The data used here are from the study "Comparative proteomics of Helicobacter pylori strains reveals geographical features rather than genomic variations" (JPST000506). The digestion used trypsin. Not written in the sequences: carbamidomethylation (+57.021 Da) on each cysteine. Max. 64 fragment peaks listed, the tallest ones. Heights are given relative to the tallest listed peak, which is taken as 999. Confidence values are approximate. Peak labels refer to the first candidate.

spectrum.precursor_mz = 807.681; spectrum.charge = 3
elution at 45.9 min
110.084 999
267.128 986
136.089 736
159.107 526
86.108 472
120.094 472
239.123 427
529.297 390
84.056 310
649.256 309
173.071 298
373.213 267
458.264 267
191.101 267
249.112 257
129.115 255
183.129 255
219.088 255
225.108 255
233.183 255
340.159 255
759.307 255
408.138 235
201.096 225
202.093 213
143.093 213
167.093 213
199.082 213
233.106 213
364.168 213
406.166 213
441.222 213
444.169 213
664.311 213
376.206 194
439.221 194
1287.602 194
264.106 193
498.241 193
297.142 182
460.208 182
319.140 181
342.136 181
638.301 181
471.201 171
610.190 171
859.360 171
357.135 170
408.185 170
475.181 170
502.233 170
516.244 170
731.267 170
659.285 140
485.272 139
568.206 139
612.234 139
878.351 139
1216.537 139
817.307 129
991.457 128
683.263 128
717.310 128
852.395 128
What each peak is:
- b3, 340.16
- b4, 441.22
- b5, 498.24
Leading candidate: QNPTGYSYDYSDNQAGTYYLT - tentative, 60%
Observed mass: 2420.021 Da